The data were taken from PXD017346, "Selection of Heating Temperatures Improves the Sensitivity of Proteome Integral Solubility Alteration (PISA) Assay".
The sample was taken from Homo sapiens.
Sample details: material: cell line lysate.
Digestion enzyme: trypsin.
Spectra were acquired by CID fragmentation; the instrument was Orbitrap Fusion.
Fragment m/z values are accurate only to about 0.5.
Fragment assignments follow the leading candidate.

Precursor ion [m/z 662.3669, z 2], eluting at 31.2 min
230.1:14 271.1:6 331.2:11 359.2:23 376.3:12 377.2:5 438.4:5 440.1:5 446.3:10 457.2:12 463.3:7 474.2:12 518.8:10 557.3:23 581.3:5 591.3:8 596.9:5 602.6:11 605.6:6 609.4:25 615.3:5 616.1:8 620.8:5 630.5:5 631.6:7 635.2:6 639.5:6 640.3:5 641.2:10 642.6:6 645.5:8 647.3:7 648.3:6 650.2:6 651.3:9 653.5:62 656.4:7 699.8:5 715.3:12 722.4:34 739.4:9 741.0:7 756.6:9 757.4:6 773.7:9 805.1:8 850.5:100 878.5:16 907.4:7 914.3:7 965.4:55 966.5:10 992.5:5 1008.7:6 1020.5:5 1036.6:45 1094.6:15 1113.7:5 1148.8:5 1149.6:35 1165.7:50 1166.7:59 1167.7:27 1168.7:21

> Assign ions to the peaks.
[(850.5, "b5"), (653.5, "prec-H2O++"), (965.4, "y7"), (1036.6, "b6"), (1149.6, "b7"), (722.4, "b4"), (609.4, "b3"), (359.2, "b1"), (878.5, "y6"), (457.2, "y3-NH3"), (474.2, "y3"), (715.3, "y5"), (602.6, "y4"), (331.2, "a1"), (446.3, "b2"), (966.5, "y7 isotope"), (591.3, "b3-H2O"), (581.3, "a3")]

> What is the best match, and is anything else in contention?
(+229.16)-ESYLQWLR
Estimated confidence: 99%

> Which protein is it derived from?
OTU domain-containing protein 5 (OTUD5, Q96G74), residues 405 to 412.

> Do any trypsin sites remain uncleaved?
The peptide contains none.

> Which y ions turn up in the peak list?
y3, y4, y5, y6 and y7.